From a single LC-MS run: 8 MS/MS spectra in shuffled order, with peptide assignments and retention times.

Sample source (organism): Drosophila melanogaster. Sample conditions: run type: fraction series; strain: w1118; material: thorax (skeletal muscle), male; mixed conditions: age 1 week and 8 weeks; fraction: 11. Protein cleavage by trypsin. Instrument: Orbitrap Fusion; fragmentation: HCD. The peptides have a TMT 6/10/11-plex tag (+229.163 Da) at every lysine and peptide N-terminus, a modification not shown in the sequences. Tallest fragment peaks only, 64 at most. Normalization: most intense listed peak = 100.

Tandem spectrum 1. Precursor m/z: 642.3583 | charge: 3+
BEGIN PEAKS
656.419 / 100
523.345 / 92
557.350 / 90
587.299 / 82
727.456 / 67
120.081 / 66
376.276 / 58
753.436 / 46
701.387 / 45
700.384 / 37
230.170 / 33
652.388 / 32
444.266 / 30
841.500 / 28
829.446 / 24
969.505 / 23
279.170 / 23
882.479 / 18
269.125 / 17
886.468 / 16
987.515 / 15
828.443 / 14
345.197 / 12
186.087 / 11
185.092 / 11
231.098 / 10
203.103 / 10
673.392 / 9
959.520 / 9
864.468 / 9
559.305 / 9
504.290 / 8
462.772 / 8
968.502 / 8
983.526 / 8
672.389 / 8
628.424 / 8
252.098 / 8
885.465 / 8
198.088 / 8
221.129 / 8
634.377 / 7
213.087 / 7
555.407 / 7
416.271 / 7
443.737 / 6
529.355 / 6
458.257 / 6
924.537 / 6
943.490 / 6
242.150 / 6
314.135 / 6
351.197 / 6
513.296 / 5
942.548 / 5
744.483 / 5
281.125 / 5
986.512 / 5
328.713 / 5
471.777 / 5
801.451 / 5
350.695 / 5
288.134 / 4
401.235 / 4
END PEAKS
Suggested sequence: DVLVANTTETEFK
ID confidence: 0.99
Interpreted peaks: 376.276 -> y1, 523.345 -> y2, 652.388 -> y3, 753.436 -> y4, 882.479 -> y5, 983.526 -> y6, 345.197 -> b1, 444.266 -> b2, 557.350 -> b3, 656.419 -> b4, 727.456 -> b5, 841.500 -> b6, 942.548 -> b7, 634.377 -> y3-H2O, 864.468 -> y5-H2O, 924.537 -> b7-H2O, 416.271 -> a2, 529.355 -> a3, 628.424 -> a4, 185.092 -> int TT-H2O, 186.087 -> int AN, 203.103 -> int TT, 213.087 -> int TE-H2O, 231.098 -> int TE, 120.081 -> imm F, 230.170 -> intact tag
RT: 70.8 min

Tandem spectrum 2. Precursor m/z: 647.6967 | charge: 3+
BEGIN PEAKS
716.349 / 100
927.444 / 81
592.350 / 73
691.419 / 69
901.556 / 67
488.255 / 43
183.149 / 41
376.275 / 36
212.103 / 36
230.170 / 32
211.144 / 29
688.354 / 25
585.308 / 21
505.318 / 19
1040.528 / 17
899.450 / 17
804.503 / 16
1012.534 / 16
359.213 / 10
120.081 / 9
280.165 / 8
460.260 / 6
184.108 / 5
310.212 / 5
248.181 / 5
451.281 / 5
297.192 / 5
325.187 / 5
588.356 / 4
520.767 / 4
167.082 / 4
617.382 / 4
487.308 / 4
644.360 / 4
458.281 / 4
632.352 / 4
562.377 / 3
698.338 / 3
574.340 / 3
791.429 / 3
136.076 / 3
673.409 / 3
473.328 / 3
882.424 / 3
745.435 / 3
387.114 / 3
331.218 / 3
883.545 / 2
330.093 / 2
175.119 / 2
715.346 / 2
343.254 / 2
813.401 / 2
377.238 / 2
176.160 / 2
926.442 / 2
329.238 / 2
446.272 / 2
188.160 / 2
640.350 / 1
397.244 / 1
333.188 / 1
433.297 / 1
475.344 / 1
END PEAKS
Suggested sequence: EEPMPNIPIVSEK
ID confidence: 0.99
Interpreted peaks: 376.275 -> y1, 505.318 -> y2, 592.350 -> y3, 691.419 -> y4, 804.503 -> y5, 901.556 -> y6, 451.281 -> y6++, 359.213 -> b1, 488.255 -> b2, 585.308 -> b3, 716.349 -> b4, 813.401 -> b5, 927.444 -> b6, 1040.528 -> b7, 487.308 -> y2-H2O, 574.340 -> y3-H2O, 673.409 -> y4-H2O, 883.545 -> y6-H2O, 698.338 -> b4-H2O, 331.218 -> a1, 460.260 -> a2, 688.354 -> a4, 899.450 -> a6, 1012.534 -> a7, 183.149 -> int IP-CO, 184.108 -> int PN-CO, 211.144 -> int IP, 212.103 -> int PN, 310.212 -> int PIV, 325.187 -> int PNI, 397.244 -> int PIVS, 230.170 -> intact tag
RT: 88.1 min

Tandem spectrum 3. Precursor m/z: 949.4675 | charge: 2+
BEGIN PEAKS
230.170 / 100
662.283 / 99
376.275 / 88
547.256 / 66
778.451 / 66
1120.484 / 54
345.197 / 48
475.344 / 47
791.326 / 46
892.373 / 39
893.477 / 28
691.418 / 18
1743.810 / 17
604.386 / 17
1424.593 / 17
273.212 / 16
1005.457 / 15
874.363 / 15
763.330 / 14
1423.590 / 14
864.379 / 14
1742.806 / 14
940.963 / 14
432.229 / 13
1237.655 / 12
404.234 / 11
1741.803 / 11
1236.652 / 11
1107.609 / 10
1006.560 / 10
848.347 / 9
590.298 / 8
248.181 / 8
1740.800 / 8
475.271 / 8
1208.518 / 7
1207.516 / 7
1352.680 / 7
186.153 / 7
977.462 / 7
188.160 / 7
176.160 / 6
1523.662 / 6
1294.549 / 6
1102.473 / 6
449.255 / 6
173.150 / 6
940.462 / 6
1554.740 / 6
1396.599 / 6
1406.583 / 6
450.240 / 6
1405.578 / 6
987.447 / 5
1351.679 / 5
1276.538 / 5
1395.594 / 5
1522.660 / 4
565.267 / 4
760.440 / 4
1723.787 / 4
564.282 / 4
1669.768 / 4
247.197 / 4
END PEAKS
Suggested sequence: DSDDETIDSSEVK
ID confidence: 0.99
Interpreted peaks: 376.275 -> y1, 475.344 -> y2, 604.386 -> y3, 691.418 -> y4, 778.451 -> y5, 893.477 -> y6, 1006.560 -> y7, 1107.609 -> y8, 1236.652 -> y9, 1351.679 -> y10, 345.197 -> b1, 432.229 -> b2, 547.256 -> b3, 662.283 -> b4, 791.326 -> b5, 892.373 -> b6, 1005.457 -> b7, 1120.484 -> b8, 1207.516 -> b9, 1294.549 -> b10, 1423.590 -> b11, 1522.660 -> b12, 760.440 -> y5-H2O, 874.363 -> b6-H2O, 987.447 -> b7-H2O, 1102.473 -> b8-H2O, 1276.538 -> b10-H2O, 1405.578 -> b11-H2O, 404.234 -> a2, 763.330 -> a5, 864.379 -> a6, 977.462 -> a7, 1395.594 -> a11, 940.462 -> precursor-H2O++, 230.170 -> intact tag, 1208.518 -> b9 isotope, 1237.655 -> y9 isotope, 1352.680 -> y10 isotope, 1396.599 -> a11 isotope, 1406.583 -> b11-H2O isotope, 1424.593 -> b11 isotope, 1523.662 -> b12 isotope
RT: 34.6 min

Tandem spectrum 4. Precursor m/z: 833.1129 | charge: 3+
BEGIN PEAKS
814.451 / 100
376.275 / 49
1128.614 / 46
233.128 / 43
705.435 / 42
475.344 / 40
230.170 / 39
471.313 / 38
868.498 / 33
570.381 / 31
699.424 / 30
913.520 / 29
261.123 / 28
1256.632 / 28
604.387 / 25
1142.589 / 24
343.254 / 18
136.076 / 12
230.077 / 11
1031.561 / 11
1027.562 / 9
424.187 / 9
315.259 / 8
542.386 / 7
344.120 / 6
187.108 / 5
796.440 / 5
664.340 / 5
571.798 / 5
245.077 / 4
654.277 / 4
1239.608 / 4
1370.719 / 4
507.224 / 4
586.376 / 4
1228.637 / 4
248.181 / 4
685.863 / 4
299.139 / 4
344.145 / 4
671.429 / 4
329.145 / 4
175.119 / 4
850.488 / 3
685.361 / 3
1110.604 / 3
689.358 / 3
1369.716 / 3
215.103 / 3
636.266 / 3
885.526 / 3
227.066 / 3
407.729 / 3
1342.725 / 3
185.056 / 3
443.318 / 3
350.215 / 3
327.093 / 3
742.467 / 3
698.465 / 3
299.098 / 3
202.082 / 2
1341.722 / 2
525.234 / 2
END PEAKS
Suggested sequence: IQVEDVNDNIPYYTEVK
ID confidence: 0.99
Interpreted peaks: 376.275 -> y1, 475.344 -> y2, 604.387 -> y3, 705.435 -> y4, 868.498 -> y5, 1031.561 -> y6, 1128.614 -> y7, 343.254 -> b1, 471.313 -> b2, 570.381 -> b3, 699.424 -> b4, 814.451 -> b5, 913.520 -> b6, 1027.562 -> b7, 1142.589 -> b8, 1256.632 -> b9, 1369.716 -> b10, 586.376 -> y3-H2O, 850.488 -> y5-H2O, 1110.604 -> y7-H2O, 796.440 -> b5-H2O, 1239.608 -> b9-NH3, 315.259 -> a1, 443.318 -> a2, 542.386 -> a3, 671.429 -> a4, 885.526 -> a6, 1228.637 -> a9, 1341.722 -> a10, 187.108 -> int DV-CO, 202.082 -> int ND-CO, 215.103 -> int DV, 227.066 -> int ED-H2O, 230.077 -> int ND, 233.128 -> int PY-CO, 245.077 -> int ED, 261.123 -> int PY, 329.145 -> int DVN, 344.120 -> int NDN, 344.145 -> int VED, 424.187 -> int PYY, 525.234 -> int PYYT, 654.277 -> int PYYTE, 136.076 -> imm Y, 230.170 -> intact tag, 1342.725 -> a10 isotope, 1370.719 -> b10 isotope
RT: 88.5 min

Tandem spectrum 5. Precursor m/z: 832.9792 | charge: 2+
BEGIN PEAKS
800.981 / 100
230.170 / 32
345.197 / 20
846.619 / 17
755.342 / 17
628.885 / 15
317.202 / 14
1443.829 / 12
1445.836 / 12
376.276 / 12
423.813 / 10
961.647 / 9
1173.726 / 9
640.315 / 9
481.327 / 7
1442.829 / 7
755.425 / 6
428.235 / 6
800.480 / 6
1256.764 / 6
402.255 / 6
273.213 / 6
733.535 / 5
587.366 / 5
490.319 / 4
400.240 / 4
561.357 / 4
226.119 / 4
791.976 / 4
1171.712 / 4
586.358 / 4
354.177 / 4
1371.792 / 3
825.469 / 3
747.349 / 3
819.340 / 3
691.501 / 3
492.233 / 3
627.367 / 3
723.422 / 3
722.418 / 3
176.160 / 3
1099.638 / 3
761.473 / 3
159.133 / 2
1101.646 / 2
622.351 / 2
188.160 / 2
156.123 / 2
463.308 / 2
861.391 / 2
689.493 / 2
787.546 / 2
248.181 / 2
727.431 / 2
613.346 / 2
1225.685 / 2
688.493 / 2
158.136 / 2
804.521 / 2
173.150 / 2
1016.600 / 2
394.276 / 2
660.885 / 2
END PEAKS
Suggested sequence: DM[Oxidation]PDDLKK
ID confidence: 0.99
Interpreted peaks: 376.276 -> y1, 733.535 -> y2, 846.619 -> y3, 961.647 -> y4, 481.327 -> y4++, 1173.726 -> y6, 587.366 -> y6++, 660.885 -> y7++, 345.197 -> b1, 492.233 -> b2, 819.340 -> b5, 1256.764 -> y7-CH4SO, 628.885 -> y7-CH4SO++, 428.235 -> b2-CH4SO, 640.315 -> b4-CH4SO, 755.342 -> b5-CH4SO, 1225.685 -> b7-CH4SO, 317.202 -> a1, 800.981 -> precursor-CH4SO++, 230.170 -> intact tag
RT: 33.1 min

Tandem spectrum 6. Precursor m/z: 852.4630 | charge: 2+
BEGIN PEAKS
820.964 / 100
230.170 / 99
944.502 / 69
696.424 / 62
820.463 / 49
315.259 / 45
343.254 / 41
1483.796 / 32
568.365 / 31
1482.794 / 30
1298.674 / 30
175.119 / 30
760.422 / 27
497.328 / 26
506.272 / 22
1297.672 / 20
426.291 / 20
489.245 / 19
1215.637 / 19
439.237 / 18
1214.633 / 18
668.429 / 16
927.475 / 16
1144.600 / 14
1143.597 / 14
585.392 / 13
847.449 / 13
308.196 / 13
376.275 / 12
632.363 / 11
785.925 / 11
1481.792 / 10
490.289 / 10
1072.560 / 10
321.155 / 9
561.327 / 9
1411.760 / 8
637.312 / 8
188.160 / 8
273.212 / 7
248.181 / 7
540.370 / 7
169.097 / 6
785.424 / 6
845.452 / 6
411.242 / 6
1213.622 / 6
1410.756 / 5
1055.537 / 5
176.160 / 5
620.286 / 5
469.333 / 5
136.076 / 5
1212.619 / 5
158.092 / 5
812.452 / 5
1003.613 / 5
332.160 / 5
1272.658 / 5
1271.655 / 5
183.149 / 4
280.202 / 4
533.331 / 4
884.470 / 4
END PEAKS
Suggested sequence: LM[Oxidation]AAQPPIMPAYR
ID confidence: 0.99
Interpreted peaks: 175.119 -> y1, 506.272 -> y4, 637.312 -> y5, 847.449 -> y7, 944.502 -> y8, 1072.560 -> y9, 1143.597 -> y10, 1214.633 -> y11, 343.254 -> b1, 490.289 -> b2, 561.327 -> b3, 632.363 -> b4, 760.422 -> b5, 158.092 -> y1-NH3, 321.155 -> y2-NH3, 489.245 -> y4-NH3, 620.286 -> y5-NH3, 927.475 -> y8-NH3, 1055.537 -> y9-NH3, 1297.672 -> y12-CH4SO, 426.291 -> b2-CH4SO, 497.328 -> b3-CH4SO, 568.365 -> b4-CH4SO, 696.424 -> b5-CH4SO, 1003.613 -> b8-CH4SO, 315.259 -> a1, 533.331 -> a3, 820.463 -> precursor-CH4SO++, 308.196 -> int PPI, 332.160 -> int PAY, 439.237 -> int PPIM, 136.076 -> imm Y, 230.170 -> intact tag, 1144.600 -> y10 isotope, 1215.637 -> y11 isotope, 1298.674 -> y12-CH4SO isotope
RT: 71.3 min

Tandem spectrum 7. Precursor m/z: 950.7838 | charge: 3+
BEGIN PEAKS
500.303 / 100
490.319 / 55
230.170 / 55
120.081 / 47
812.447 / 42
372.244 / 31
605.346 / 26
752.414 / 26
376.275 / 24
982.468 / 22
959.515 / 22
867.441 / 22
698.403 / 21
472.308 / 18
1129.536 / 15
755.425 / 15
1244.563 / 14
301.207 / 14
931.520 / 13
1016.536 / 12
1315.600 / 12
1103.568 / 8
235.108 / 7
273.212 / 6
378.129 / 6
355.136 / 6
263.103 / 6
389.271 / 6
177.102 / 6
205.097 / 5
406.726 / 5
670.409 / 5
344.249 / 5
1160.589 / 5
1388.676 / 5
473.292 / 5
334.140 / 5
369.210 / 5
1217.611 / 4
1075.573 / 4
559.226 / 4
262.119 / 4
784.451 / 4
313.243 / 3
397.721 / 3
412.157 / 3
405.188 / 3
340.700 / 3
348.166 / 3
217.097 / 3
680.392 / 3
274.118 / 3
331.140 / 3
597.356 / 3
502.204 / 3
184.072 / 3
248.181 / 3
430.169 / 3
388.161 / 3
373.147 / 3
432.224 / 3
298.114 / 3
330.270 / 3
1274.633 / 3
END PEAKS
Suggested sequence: AAQPTGGFGSGGGGGFADFDDFDNK
ID confidence: 0.99
Interpreted peaks: 376.275 -> y1, 490.319 -> y2, 605.346 -> y3, 752.414 -> y4, 867.441 -> y5, 982.468 -> y6, 1129.536 -> y7, 1244.563 -> y8, 1315.600 -> y9, 301.207 -> b1, 372.244 -> b2, 500.303 -> b3, 597.356 -> b4, 698.403 -> b5, 755.425 -> b6, 812.447 -> b7, 959.515 -> b8, 1016.536 -> b9, 1103.568 -> b10, 1160.589 -> b11, 1217.611 -> b12, 1274.633 -> b13, 1388.676 -> b15, 473.292 -> y2-NH3, 680.392 -> b5-H2O, 273.212 -> a1, 344.249 -> a2, 472.308 -> a3, 670.409 -> a5, 784.451 -> a7, 931.520 -> a8, 1075.573 -> a10, 177.102 -> int GF-CO, 205.097 -> int GF, 235.108 -> int DF-CO, 262.119 -> int GGF, 263.103 -> int DF, 334.140 -> int FAD, 378.129 -> int DFD, 120.081 -> imm F, 230.170 -> intact tag
RT: 89.3 min

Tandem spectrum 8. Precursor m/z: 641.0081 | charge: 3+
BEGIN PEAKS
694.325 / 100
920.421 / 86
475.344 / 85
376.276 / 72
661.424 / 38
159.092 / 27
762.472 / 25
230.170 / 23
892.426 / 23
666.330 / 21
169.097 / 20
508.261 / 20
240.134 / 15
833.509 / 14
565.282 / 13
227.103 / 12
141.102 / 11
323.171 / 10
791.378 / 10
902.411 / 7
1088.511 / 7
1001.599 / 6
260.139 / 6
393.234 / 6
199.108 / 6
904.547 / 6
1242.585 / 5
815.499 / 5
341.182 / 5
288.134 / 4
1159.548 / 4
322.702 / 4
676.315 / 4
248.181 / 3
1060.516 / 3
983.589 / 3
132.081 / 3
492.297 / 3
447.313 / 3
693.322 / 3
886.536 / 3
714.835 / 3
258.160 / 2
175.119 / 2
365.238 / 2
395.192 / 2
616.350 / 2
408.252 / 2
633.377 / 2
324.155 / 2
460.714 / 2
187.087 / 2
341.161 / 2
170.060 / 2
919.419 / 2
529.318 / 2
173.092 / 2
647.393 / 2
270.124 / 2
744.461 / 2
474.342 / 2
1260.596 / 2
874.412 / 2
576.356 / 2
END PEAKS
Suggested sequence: YDGEPEPAATWVK
ID confidence: 0.99
Interpreted peaks: 376.276 -> y1, 475.344 -> y2, 661.424 -> y3, 762.472 -> y4, 833.509 -> y5, 904.547 -> y6, 1001.599 -> y7, 393.234 -> b1, 508.261 -> b2, 565.282 -> b3, 694.325 -> b4, 791.378 -> b5, 920.421 -> b6, 1088.511 -> b8, 1159.548 -> b9, 1260.596 -> b10, 322.702 -> y3-NH3++, 744.461 -> y4-H2O, 815.499 -> y5-H2O, 408.252 -> y5-H2O++, 886.536 -> y6-H2O, 983.589 -> y7-H2O, 492.297 -> y7-H2O++, 676.315 -> b4-H2O, 902.411 -> b6-H2O, 1242.585 -> b10-H2O, 365.238 -> a1, 666.330 -> a4, 892.426 -> a6, 1060.516 -> a8, 141.102 -> int PA-CO, 169.097 -> int PA, 173.092 -> int AT, 199.108 -> int EP-CO, 227.103 -> int EP, 240.134 -> int PAA, 260.139 -> int TW-CO, 270.124 -> int TW-H2O, 288.134 -> int TW, 324.155 -> int PEP, 341.182 -> int PAAT, 395.192 -> int PEPA, 159.092 -> imm W, 230.170 -> intact tag
RT: 67.6 min